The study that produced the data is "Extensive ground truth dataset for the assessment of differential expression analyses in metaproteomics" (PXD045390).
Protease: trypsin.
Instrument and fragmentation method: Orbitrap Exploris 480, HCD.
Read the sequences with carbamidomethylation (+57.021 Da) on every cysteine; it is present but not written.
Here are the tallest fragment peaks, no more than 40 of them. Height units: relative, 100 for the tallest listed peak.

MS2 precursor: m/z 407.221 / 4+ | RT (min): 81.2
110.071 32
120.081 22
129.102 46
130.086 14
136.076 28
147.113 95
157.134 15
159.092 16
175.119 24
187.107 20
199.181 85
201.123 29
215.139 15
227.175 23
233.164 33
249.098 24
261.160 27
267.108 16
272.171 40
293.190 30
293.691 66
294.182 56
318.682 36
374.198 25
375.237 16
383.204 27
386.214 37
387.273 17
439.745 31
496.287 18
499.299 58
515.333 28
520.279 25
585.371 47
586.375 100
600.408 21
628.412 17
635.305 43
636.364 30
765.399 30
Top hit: KYDLDLIEHINPR
Confidence: 99%
Next best: n/a
Modified residues: none; Molecular formula: C73H116N20O22; Calculated monoisotopic mass: 1624.8573 Da; Matched intensity: 33%; Backbone bonds with an ion: 9 of 12; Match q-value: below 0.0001; Precursor neutral mass: 1624.855 Da; Order not shown by the fragments: K1-L4
Fragment matches:
| m/z | ion |
|---|---|
| 175.12 | y1 |
| 272.17 | y2 |
| 386.21 | y3 |
| 499.30 | y4 |
| 318.68 | y5++ |
| 765.40 | y6 |
| 383.20 | y6++ |
| 439.75 | y7++ |
| 496.29 | y8++ |
| 520.28 | b4 |
| 635.31 | b5 |
| 374.20 | y6-H2O++ |
| 110.07 | imm(H) |
| 136.08 | imm(Y) |